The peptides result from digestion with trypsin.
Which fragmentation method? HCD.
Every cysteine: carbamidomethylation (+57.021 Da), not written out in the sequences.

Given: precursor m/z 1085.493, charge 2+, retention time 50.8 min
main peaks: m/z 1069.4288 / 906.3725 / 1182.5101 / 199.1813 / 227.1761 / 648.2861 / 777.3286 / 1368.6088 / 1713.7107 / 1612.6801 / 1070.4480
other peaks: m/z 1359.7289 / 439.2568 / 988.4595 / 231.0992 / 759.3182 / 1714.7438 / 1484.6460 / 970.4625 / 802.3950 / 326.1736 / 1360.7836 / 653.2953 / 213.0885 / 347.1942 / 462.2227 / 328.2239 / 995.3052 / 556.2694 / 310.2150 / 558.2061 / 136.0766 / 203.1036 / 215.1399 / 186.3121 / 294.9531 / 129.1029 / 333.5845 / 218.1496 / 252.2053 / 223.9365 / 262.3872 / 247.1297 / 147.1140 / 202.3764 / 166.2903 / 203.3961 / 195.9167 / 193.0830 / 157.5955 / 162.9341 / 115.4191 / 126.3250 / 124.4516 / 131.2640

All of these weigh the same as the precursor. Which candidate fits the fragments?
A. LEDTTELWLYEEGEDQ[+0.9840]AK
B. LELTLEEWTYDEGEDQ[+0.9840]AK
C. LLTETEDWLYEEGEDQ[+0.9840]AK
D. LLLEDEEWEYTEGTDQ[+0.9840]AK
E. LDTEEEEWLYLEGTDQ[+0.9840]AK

C = LLTETEDWLYEEGEDQ[+0.9840]AK. Count the b and y ions that match: 12 for A, 7 for B, 16 for C, 5 for D and 4 for E.

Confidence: 99%
What each peak is: 1069.4288 is y(9)+; 906.3725 is y(8)+; 1182.5101 is y(10)+; 199.1813 is a(2)+; 227.1761 is b(2)+; 648.2861 is y(6)+; 777.3286 is y(7)+; 1368.6088 is y(11)+; 1713.7107 is y(14)+; 1612.6801 is y(13)+; 439.2568 is b(4)-H2O+; 988.4595 is b(8)+; 231.0992 is TE internal; 759.3182 is y(7)-H2O+; 970.4625 is b(8)-H2O+; 802.3950 is b(7)+; 213.0885 is TE-H2O internal; 347.1942 is y(3)+; 462.2227 is y(4)+; 328.2239 is b(3)+; 310.2150 is b(3)-H2O+; 136.0766 is immonium Y; 203.1036 is TE-CO internal; 215.1399 is LT internal; 129.1029 is y(1)-H2O+; 218.1496 is y(2)+; 147.1140 is y(1)+